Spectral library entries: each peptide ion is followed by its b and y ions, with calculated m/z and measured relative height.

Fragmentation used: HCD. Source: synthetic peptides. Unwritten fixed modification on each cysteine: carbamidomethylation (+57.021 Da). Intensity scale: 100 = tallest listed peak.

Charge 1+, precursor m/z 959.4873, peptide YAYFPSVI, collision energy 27
231.170	11	y2
235.108	17	b2
318.202	3	y3
398.171	51	b3
415.255	100	y4
545.239	9	b4
562.324	23	y5
642.292	3	b5
725.387	1	y6
729.324	2	b6
828.393	5	b7

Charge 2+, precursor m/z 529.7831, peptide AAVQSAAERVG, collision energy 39
143.081	31	b2
175.108	2	y2
242.150	16	b3
266.148	1	y5(2+)
301.666	1	y6(2+)
331.209	21	y3
345.182	1	y7(2+)
370.208	1	b4
409.212	1	y8(2+)
457.241	1	b5
460.251	15	y4
528.278	1	b6
531.289	31	y5
602.326	37	y6
689.358	100	y7
817.416	47	y8
884.458	1	b9
916.485	8	y9
987.522	1	y10

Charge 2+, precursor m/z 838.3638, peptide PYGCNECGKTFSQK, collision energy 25
147.113	12	y1
261.123	17	b2
275.171	12	y2
318.145	11	b3
362.203	33	y3
478.175	21	b4
509.272	17	y4
592.218	8	b5
610.320	35	y5
679.795	11	y11(2+)
708.306	100	y12(2+)
721.261	15	b6
765.311	15	b13(2+)
789.837	80	y13(2+)
795.436	14	y7
881.292	13	b7
955.467	31	y8
1066.408	22	b9
1084.509	11	y9
1167.456	8	b10
1198.552	16	y10
1314.524	19	b11
1358.583	7	y11
1401.556	15	b12
1415.604	38	y12
1529.615	7	b13
1578.667	5	y13

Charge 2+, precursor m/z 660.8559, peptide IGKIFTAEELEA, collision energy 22
171.113	2	b2
219.098	25	y2
299.208	7	b3
332.182	11	y3
412.292	9	b4
430.747	1	b8(2+)
461.224	7	y4
495.269	22	b9(2+)
551.811	30	b10(2+)
559.360	25	b5
590.267	7	y5
604.314	1	y11(2+)
616.332	100	b11(2+)
660.408	19	b6
731.445	14	b7
762.352	12	y7
860.488	17	b8
909.420	5	y8
989.530	49	b9
1022.504	2	y9
1102.614	62	b10
1207.620	3	y11
1231.657	2	b11

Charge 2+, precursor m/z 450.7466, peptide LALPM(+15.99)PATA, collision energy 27
185.128	100	b2
191.103	59	y2
359.193	57	y4
542.301	56	b5
603.281	24	y6
639.353	24	b6
710.391	25	b7

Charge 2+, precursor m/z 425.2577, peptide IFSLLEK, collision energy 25
147.113	3	y1
261.160	17	b2
276.155	8	y2
295.181	1	y5(2+)
348.192	3	b3
368.716	2	y6(2+)
389.239	8	y3
461.276	2	b4
502.324	5	y4
574.360	1	b5
589.356	100	y5
703.403	1	b6
736.424	72	y6

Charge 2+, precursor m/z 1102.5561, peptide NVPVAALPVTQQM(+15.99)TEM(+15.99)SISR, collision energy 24
175.119	3	y1
214.119	6	b2
262.151	7	y2
311.171	3	b3
410.240	4	b4
462.267	3	y4
481.277	8	b5
552.314	33	b6
609.302	3	y5
665.398	66	b7
738.345	2	y6
762.451	1	b8
770.361	14	y13(2+)
826.903	8	y14(2+)
839.393	4	y7
861.519	4	b9
862.421	1	y15(2+)
897.940	3	y16(2+)
962.567	1	b10
986.428	3	y8
996.000	77	y18(2+)
1045.535	2	y19(2+)
1090.625	1	b11
1114.487	5	y9
1218.684	1	b12
1242.545	5	y10
1343.593	10	y11
1365.719	1	b13
1442.661	2	y12
1539.714	100	y13
1652.798	11	y14
1723.835	6	y15
1794.872	4	y16
1990.994	2	y18

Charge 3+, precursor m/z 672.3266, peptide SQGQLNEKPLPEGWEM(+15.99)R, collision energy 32
175.119	16	y1
216.098	100	b2
273.119	18	b3
322.154	12	y2
401.178	11	b4
460.700	58	y7(2+)
514.262	7	b5
565.769	6	y9(2+)
629.816	17	y10(2+)
694.298	42	y5
751.359	12	y12(2+)
757.348	5	b7
807.901	20	y13(2+)
823.340	27	y6
871.930	6	y14(2+)
900.441	53	y15(2+)
920.393	88	y7
1130.530	85	y9
1258.625	5	y10

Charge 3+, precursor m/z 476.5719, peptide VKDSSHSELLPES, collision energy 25
106.050	15	y1
228.171	2	b2
235.092	2	y2
327.664	1	b6(2+)
332.145	17	y3
343.198	1	b3
371.180	1	b7(2+)
435.701	6	b8(2+)
492.243	41	b9(2+)
517.262	1	b5
548.785	100	b10(2+)
597.312	14	b11(2+)
654.321	2	b6
661.833	12	b12(2+)
741.353	1	b7
870.395	5	b8
983.479	12	b9
998.479	2	y9
1096.563	20	b10

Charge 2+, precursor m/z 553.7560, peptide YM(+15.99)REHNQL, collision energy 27
260.160	12	y2
424.179	49	b6(2+)
467.207	11	b3
488.209	100	b7(2+)
733.309	35	b5
796.406	10	y6
847.352	31	b6

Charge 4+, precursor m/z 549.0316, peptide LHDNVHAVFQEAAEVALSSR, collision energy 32
175.119	9	y1
231.637	2	y4(2+)
251.150	12	b2
262.151	7	y2
267.156	3	y5(2+)
316.690	2	y6(2+)
349.183	41	y3
358.677	3	b6(2+)
387.865	2	b10(3+)
394.196	11	b7(2+)
430.879	5	b11(3+)
443.730	18	b8(2+)
454.558	2	b12(3+)
462.267	59	y4
517.264	18	b9(2+)
533.304	100	y5
579.289	4	b5
581.294	37	b10(2+)
632.373	41	y6
645.815	84	b11(2+)
681.333	78	b12(2+)
716.347	5	b6
716.852	40	b13(2+)
761.415	21	y7
781.373	35	b14(2+)
787.385	6	b7
830.908	2	b15(2+)
832.452	18	y8
886.453	19	b8
1033.521	9	b9
1040.514	2	y19(2+)
1161.580	3	b10
1290.623	2	b11